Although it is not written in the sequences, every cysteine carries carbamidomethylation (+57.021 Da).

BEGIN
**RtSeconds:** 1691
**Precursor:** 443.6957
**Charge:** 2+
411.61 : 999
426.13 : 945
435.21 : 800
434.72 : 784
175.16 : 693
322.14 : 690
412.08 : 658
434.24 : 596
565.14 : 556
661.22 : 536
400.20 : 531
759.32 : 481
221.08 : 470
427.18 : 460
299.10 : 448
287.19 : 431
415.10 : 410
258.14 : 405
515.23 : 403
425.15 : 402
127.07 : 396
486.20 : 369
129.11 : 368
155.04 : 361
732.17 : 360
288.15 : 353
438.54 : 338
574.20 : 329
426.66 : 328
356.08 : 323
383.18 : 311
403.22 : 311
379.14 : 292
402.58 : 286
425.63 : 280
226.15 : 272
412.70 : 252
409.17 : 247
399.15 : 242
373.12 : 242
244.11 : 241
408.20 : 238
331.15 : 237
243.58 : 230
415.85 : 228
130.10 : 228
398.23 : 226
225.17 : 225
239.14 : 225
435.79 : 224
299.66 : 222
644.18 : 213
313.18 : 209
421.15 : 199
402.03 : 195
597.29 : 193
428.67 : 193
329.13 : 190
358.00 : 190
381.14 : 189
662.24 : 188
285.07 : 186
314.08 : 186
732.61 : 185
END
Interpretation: GPASHDM(+15.99)R - 99%
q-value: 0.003
Protein: Cleavage stimulation factor subunit 2 tau variant (Cstf2t, Q8C7E9)
Neutral mass: 885.377 Da
Residues whose order the peaks leave open: H5-D6
Peak annotations: y1 at 175.16, y2 at 322.14, y4 at 574.20, y5 at 661.22, y5^2+ at 331.15, y6 at 732.17, y7^2+ at 415.10, b2 at 155.04, b3 at 226.15, b4 at 313.18, b6 at 565.14, y5-17 at 644.18, a2 at 127.07, a4 at 285.07, parent-18^2+ at 434.72, y5 isotope at 662.24

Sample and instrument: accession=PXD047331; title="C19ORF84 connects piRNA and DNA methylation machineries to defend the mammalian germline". Taxonomy: Mus musculus. The protease here was trypsin. Instrument and fragmentation method: Orbitrap Fusion Lumos, HCD. Expect fragment mass errors of up to 0.5 m/z.